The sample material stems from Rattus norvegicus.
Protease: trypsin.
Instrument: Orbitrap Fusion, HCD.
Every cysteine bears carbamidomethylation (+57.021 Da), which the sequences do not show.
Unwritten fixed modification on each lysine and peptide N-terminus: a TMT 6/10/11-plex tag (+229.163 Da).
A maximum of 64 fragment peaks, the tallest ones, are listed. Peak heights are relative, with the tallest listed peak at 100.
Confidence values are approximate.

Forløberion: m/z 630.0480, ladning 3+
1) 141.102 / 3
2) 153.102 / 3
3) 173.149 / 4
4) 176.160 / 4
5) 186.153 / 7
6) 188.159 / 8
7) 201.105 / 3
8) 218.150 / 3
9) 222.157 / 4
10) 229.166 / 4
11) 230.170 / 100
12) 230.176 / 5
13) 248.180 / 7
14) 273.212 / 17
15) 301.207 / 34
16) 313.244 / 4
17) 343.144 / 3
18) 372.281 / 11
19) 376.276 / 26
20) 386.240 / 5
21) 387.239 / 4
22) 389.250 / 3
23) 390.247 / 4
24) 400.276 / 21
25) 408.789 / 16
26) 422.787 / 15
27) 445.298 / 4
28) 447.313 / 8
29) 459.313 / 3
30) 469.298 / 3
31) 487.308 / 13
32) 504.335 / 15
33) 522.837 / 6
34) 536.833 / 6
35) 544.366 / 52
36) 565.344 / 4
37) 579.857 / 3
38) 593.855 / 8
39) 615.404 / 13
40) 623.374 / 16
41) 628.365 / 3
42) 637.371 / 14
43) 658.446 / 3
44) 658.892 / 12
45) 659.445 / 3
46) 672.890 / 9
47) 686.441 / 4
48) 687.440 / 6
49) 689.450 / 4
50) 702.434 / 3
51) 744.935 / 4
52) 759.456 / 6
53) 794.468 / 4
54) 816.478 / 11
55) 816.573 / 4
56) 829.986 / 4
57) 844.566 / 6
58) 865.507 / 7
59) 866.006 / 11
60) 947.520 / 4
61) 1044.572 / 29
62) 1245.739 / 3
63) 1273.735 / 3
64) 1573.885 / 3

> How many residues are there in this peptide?
13 amino acid residues.

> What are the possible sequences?
#1 AVSKPMGGSAPAK	very high, 99%

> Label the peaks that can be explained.
whole tag 230.170 | a1 273.212 | b1 301.207 | internal PMGG 343.144 | a2 372.281 | y1 376.276 | b2 400.276 | b4²⁺ 422.787 | internal SK 445.298 | y2 447.313 | a3 459.313 | b3-H2O 469.298 | b3 487.308 | b6²⁺ 536.833 | y3 544.366 | b7²⁺ 565.344 | b8²⁺ 593.855 | y4 615.404 | b9-H2O²⁺ 628.365 | b9²⁺ 637.371 | b10²⁺ 672.890 | y5 702.434 | y11²⁺ 744.935 | y6 759.456 | y12²⁺ 794.468 | y7 816.478 | a4 816.573 | b4 844.566 | y8 947.520 | y9 1044.572 | a9 1245.739 | b9 1273.735

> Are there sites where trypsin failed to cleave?
No.